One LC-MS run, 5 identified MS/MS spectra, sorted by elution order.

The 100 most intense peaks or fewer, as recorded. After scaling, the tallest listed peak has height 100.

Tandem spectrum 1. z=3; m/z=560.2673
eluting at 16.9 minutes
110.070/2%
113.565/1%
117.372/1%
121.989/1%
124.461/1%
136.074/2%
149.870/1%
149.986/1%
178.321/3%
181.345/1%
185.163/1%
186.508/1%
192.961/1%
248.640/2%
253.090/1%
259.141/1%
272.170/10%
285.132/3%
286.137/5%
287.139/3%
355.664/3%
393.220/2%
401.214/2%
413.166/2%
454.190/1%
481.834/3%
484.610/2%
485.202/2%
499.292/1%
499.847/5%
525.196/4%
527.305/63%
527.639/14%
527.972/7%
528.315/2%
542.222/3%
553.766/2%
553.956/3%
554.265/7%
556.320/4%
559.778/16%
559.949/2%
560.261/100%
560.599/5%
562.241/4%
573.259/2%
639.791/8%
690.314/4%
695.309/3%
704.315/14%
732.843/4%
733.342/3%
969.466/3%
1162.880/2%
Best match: RAASIGPGSGDHGDEPR
Estimated confidence: probable
Competing matches: nothing close
Backbone bonds with an ion: 7 of 16
Fragment assignments:
imm H	110.070
y2	272.170
y6^2	355.664
y3	401.214
y9^2	485.202
b5	499.292
b12^2	553.766
parent-H2O^3	554.265
b6	556.320
parent^3	560.261
parent^3 iso1	560.599
y11^2	562.241
y5	573.259
b14^2	639.791
b15-H2O^2	695.309
b15^2	704.315
b11	969.466

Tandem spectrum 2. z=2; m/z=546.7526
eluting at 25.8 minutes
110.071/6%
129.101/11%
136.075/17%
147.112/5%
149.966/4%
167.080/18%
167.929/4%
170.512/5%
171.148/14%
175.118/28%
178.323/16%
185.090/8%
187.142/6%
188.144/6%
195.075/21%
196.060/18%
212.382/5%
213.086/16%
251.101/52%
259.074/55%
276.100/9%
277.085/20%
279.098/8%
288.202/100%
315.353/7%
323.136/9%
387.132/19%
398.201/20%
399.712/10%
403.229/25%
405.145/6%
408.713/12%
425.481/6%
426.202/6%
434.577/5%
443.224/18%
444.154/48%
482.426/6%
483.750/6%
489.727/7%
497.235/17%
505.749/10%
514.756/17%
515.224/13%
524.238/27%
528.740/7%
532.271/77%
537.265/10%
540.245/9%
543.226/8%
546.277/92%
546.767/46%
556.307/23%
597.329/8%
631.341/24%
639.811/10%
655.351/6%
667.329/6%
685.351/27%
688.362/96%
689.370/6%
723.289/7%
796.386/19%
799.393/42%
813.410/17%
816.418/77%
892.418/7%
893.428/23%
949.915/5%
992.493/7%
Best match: EM(+15.99)QGVEDIR
Estimated confidence: secure
Competing matches: nothing close
Backbone bonds with an ion: 7 of 8
Fragment assignments:
y1	175.118
b2-CH4SO	213.086
b2-H2O	259.074
internal M(+15.99)Q	276.100
b2	277.085
y2	288.202
b3-H2O	387.132
y7-H2O^2	399.712
y3	403.229
b3	405.145
y7^2	408.713
b4-H2O	444.154
b5-CH4SO	497.235
parent-CH4SO^2	514.756
y4	532.271
b5-H2O	543.226
y5	631.341
y6	688.362
y6 iso1	689.370
y7-NH3	799.393
y7	816.418

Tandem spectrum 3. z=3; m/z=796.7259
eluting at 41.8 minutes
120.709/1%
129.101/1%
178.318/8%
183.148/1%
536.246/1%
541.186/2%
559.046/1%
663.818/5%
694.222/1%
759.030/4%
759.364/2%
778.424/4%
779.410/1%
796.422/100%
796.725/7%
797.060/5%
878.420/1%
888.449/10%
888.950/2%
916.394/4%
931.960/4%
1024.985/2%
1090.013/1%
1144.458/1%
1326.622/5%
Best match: LPEDASPPALAPGQKPNADEQDK
Estimated confidence: probable
Competing matches: nothing close
Backbone bonds with an ion: 7 of 22
Fragment assignments:
y1-H2O	129.101
a2	183.148
y12^2	663.818
y22^3	759.030
y22^3 iso1	759.364
parent^3	796.725
parent^3 iso1	797.060
b9	878.420
y17^2	888.449
y17^2 iso1	888.950
y8	916.394
y18^2	931.960
y20^2	1024.985
y12	1326.622

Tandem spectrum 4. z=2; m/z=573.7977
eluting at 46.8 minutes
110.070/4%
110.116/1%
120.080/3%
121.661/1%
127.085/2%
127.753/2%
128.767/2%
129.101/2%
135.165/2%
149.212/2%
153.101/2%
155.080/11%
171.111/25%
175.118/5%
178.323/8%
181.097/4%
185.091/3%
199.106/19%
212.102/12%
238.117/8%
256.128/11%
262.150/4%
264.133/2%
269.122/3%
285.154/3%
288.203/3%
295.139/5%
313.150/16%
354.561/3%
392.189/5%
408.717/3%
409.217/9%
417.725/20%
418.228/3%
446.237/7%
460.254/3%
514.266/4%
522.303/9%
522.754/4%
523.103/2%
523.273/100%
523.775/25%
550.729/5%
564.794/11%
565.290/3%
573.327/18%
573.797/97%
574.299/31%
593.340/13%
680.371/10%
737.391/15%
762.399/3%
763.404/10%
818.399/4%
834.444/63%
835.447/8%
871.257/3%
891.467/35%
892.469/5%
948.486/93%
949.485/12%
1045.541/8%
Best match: TPGGPGSALFSR
Estimated confidence: secure
Competing matches: nothing close
Backbone bonds with an ion: 11 of 11
Fragment assignments:
imm F	120.080
internal PG-CO	127.085
internal PG	155.080
a2	171.111
y1	175.118
b2-H2O	181.097
b2	199.106
internal PGG	212.102
b3-H2O	238.117
b3	256.128
y2	262.150
internal GGPG	269.122
a4	285.154
b4-H2O	295.139
b4	313.150
b5-H2O	392.189
y8-H2O^2	408.717
y3	409.217
y8^2	417.725
y8^2 iso1	418.228
y9^2	446.237
y11-H2O^2	514.266
y4	522.303
y11^2	523.273
y11^2 iso1	523.775
parent-H2O^2	564.794
parent^2	573.797
parent^2 iso1	574.299
y5	593.340
y6	680.371
y7	737.391
y8	834.444
y8 iso1	835.447
y9	891.467
y9 iso1	892.469
y10	948.486
y10 iso1	949.485
y11	1045.541

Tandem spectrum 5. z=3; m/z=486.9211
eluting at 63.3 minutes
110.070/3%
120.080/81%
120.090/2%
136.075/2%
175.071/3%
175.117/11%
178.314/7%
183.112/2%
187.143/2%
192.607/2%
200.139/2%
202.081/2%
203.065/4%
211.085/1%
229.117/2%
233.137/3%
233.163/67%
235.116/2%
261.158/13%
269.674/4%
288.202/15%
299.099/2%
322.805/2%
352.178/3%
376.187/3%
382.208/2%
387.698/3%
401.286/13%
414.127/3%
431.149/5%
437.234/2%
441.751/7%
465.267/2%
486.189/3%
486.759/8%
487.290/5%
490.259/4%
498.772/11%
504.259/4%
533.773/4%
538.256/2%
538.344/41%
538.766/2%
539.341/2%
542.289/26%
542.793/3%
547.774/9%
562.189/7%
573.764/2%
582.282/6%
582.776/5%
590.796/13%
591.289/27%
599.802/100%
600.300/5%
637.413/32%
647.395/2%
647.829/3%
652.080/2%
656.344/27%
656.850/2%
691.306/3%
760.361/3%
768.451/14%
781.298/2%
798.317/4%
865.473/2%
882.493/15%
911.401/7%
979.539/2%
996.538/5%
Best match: FLDSNNMVHILR
Estimated confidence: secure
Competing matches: nothing close
Backbone bonds with an ion: 11 of 11
Fragment assignments:
imm H	110.070
imm F	120.080
internal DS-CO	175.071
y1	175.117
internal SN	202.081
internal DS	203.065
internal LD	229.117
a2	233.163
b2	261.158
y4^2	269.674
y2	288.202
b3	376.187
y3	401.286
internal DSNN	431.149
y7^2	441.751
y8-NH3^2	490.259
y8^2	498.772
y9-NH3^2	533.773
y4	538.344
y9^2	542.289
y9^2 iso1	542.793
y10-H2O^2	590.796
y10-NH3^2	591.289
y10^2	599.802
y10^2 iso1	600.300
y5	637.413
y11-NH3^2	647.829
y11^2	656.344
y11^2 iso1	656.850
b6	691.306
y6	768.451
y7-NH3	865.473
y7	882.493
y8	996.538

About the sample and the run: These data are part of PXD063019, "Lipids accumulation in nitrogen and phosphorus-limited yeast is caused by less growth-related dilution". The study's record names Yarrowia lipolytica and Rhodotorula toruloides. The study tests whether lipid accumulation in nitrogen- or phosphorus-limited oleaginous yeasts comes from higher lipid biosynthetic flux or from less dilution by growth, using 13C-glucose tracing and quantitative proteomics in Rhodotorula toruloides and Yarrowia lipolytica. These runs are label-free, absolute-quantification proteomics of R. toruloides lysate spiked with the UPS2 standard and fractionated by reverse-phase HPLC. Recorded for this sample: strain: IFO0880; material: cells; method: label-free data-dependent acquisition, Orbitrap Fusion Lumos. The protein sample was treated with trypsin for digestion. Frag. method: HCD.